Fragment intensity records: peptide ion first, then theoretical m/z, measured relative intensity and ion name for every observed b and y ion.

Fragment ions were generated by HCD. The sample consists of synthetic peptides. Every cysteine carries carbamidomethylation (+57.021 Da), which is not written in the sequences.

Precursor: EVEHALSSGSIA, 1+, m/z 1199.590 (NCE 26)
[495.220, 42] "b4";[566.257, 95] "b5";
[679.341, 100] "b6";[766.373, 47] "b7";
[842.437, 38] "y9";[853.405, 22] "b8";
[910.427, 30] "b9";[971.479, 19] "y10";
[997.458, 48] "b10";[1110.543, 57] "b11"

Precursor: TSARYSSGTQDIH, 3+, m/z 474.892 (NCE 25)
[156.077, 52] "y1";[189.087, 25] "b2";
[208.616, 1] "b4++";[256.627, 4] "y4++";
[269.161, 41] "y2";[290.148, 2] "b5++";
[307.151, 11] "y5++";[333.664, 4] "b6++";
[335.661, 3] "y6++";[377.180, 3] "b7++";
[379.177, 2] "y7++";[384.188, 17] "y3";
[405.691, 2] "b8++";[416.225, 5] "b4";
[456.215, 5] "b9++";[512.246, 23] "y4";
[577.757, 3] "b11++";[579.289, 6] "b5";
[582.276, 6] "y10++";[613.294, 15] "y5";
[617.794, 100] "y11++";[634.299, 4] "b12++";
[661.310, 94] "y12++";[666.321, 22] "b6";
[670.315, 19] "y6";[753.353, 14] "b7";
[757.348, 12] "y7";[810.374, 18] "b8";
[844.380, 2] "y8";[911.422, 5] "b9";
[1007.443, 2] "y9";[1154.507, 2] "b11"

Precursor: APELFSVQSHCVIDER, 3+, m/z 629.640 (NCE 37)
[169.097, 42] "b2";[175.119, 66] "y1";
[298.140, 24] "b3";[304.162, 100] "y2";
[419.188, 10] "y3";[464.719, 8] "y7++";
[508.235, 9] "y8++";[532.273, 13] "y4";
[572.264, 4] "y9++";[621.798, 6] "y10++";
[631.341, 12] "y5";[665.314, 16] "y11++";
[738.849, 15] "y12++";[791.372, 30] "y6";
[792.380, 9] "b14++";[795.391, 11] "y13++";
[859.912, 5] "y14++";[928.431, 20] "y7";
[1015.463, 42] "y8";[1143.521, 15] "y9";
[1242.590, 5] "y10";[1329.622, 7] "y11"

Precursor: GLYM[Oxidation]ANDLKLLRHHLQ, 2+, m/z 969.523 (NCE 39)
[147.076, 29] "y1";[171.113, 35] "b2";
[260.160, 26] "y2";[334.176, 91] "b3";
[397.219, 63] "y3";[481.212, 8] "b4";
[522.825, 7] "y8++";[534.278, 47] "y4";
[579.367, 10] "y9++";[690.379, 53] "y5";
[729.420, 8] "y12++";[803.464, 56] "y6";
[916.548, 100] "y7";[1044.642, 73] "y8";
[1157.727, 94] "y9";[1272.754, 33] "y10";
[1386.796, 39] "y11";[1457.833, 50] "y12";
[1541.826, 22] "b13"

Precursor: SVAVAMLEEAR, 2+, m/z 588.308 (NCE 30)
[175.119, 5] "y1";[187.108, 65] "b2";
[246.156, 12] "y2";[258.145, 93] "b3";
[309.166, 1] "y5++";[357.213, 16] "b4";
[374.687, 2] "y6++";[375.199, 9] "y3";
[428.250, 7] "b5";[459.739, 1] "y8++";
[495.258, 1] "y9++";[504.241, 22] "y4";
[559.291, 1] "b6";[617.325, 28] "y5";
[672.375, 1] "b7";[748.366, 45] "y6";
[819.403, 100] "y7";[918.471, 28] "y8";
[989.508, 51] "y9"

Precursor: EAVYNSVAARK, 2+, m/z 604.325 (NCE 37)
[147.113, 9] "y1";[201.087, 100] "b2";
[300.155, 22] "b3";[303.214, 5] "y2";
[373.219, 4] "y7++";[374.251, 8] "y3";
[445.288, 35] "y4";[454.751, 8] "y8++";
[504.285, 4] "y9++";[544.357, 24] "y5";
[631.389, 51] "y6";[745.432, 85] "y7";
[908.495, 93] "y8";[1007.563, 17] "y9";
[1061.537, 2] "b10"

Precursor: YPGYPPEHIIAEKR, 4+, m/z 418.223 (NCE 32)
[152.111, 1] "y2++";[175.119, 20] "y1";
[216.632, 1] "y3++";[252.150, 2] "y4++";
[261.123, 5] "b2";[289.512, 5] "y7+++";
[303.214, 30] "y2";[308.692, 3] "y5++";
[318.145, 21] "b3";[364.877, 1] "y9+++";
[365.235, 4] "y6++";[397.228, 27] "y10+++";
[432.257, 9] "y3";[433.764, 25] "y7++";
[451.582, 1] "y11+++";[471.211, 1] "b8++";
[481.208, 5] "b4";[498.285, 5] "y8++";
[502.940, 3] "y13+++";[503.294, 35] "y4";
[546.812, 41] "y9++";[578.261, 2] "b5";
[595.338, 100] "y10++";[616.378, 46] "y5";
[676.870, 2] "y11++";[705.380, 2] "y12++";
[729.462, 23] "y6";[804.356, 1] "b7";
[866.521, 8] "y7";[941.415, 1] "b8";
[995.563, 3] "y8";[1092.616, 8] "y9";
[1189.669, 1] "y10"

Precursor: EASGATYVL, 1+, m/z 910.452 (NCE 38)
[201.087, 100] "b2";[231.170, 72] "y2";
[288.119, 40] "b3";[345.140, 63] "b4";
[416.178, 67] "b5";[517.225, 42] "b6";
[680.289, 9] "b7"